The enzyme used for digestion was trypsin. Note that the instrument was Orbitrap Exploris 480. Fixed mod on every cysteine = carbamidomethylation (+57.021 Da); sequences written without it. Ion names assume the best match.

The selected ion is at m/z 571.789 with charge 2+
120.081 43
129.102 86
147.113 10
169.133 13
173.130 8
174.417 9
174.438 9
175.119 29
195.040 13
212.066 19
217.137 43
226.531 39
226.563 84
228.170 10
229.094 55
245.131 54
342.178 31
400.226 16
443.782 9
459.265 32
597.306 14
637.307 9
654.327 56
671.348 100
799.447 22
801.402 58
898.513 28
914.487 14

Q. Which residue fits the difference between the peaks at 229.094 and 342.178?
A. Gap of 113.084 observed, consistent with residue mass 113.084 for leucine or isoleucine (L/I).

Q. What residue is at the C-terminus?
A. Arginine, written R.

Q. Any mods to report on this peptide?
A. No, none.

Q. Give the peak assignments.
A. F immonium = 120.081 | y1 = 175.119 | b2-NH3 = 212.066 | b2 = 229.094 | b3 = 342.178 | y5 = 597.306 | y6-NH3 = 637.307 | y6 = 654.327 | y7 = 801.402 | y8 = 914.487

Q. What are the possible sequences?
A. {"NNLFGPNPNR": 0.99}